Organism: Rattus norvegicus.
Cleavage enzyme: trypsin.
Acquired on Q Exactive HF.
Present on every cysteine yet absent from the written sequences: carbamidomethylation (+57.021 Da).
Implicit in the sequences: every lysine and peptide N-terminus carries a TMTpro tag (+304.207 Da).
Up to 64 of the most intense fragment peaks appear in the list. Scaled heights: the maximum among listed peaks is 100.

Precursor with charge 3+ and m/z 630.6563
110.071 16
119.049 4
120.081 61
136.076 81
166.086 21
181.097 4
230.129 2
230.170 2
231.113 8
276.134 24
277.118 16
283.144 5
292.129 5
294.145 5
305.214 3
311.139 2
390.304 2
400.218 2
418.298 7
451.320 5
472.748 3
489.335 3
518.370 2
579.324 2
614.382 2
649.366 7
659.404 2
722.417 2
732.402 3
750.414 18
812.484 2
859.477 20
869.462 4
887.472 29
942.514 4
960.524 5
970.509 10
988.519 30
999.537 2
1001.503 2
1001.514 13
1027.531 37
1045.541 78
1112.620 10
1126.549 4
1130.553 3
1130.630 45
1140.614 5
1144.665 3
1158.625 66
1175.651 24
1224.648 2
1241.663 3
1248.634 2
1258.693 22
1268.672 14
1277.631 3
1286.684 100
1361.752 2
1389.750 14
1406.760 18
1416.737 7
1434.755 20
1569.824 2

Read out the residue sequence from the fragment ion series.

From precursor m/z 630.6563 and charge 3+, the neutral mass comes to 1888.947 Da.

b series, reading in from the N-terminus, initial value a proton (1.007):
b1 418.298: +417.291 = L/I with the terminal +304.21
b2 489.335: +71.037 = A
b3 649.366: +160.031 = C(+57.02)
b4 750.414: +101.048 = T
b5 887.472: +137.058 = H
b6 988.519: +101.047 = T
b7 1045.541: +57.022 = G
b8 1158.625: +113.084 = L/I
b9 1286.684: +128.059 = Q
How far from the last b ion to MH+ minus water? 585.26 = a gap (residues unknown)

That gives LACTHTGLQ<gap 585.26>; these steps do not settle the rest. L = Leu or Ile.

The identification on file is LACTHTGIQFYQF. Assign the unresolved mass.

FYQF weighs 585.259, for the gap of 585.26.
Its calculated mass is 1888.947 Da, and the precursor gives 1888.947.

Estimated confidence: 99%
Identified fragments: 166.086 -> y1+ | 294.145 -> y2+ | 418.298 -> b1+ | 489.335 -> b2+ | 649.366 -> b3+ | 750.414 -> b4+ | 887.472 -> b5+ | 988.519 -> b6+ | 1045.541 -> b7+ | 1158.625 -> b8+ | 1286.684 -> b9+ | 276.134 -> y2-H2O+ | 277.118 -> y2-NH3+ | 732.402 -> b4-H2O+ | 869.462 -> b5-H2O+ | 970.509 -> b6-H2O+ | 1027.531 -> b7-H2O+ | 1140.614 -> b8-H2O+ | 1268.672 -> b9-H2O+ | 1416.737 -> b10-NH3+ | 390.304 -> a1+ | 722.417 -> a4+ | 859.477 -> a5+ | 960.524 -> a6+ | 1130.630 -> a8+ | 1258.693 -> a9+ | 283.144 -> internal FY-CO | 292.129 -> internal YQ | 311.139 -> internal FY | 400.218 -> internal TGIQ | 110.071 -> imm. H | 120.081 -> imm. F | 136.076 -> imm. Y | 305.214 -> intact tag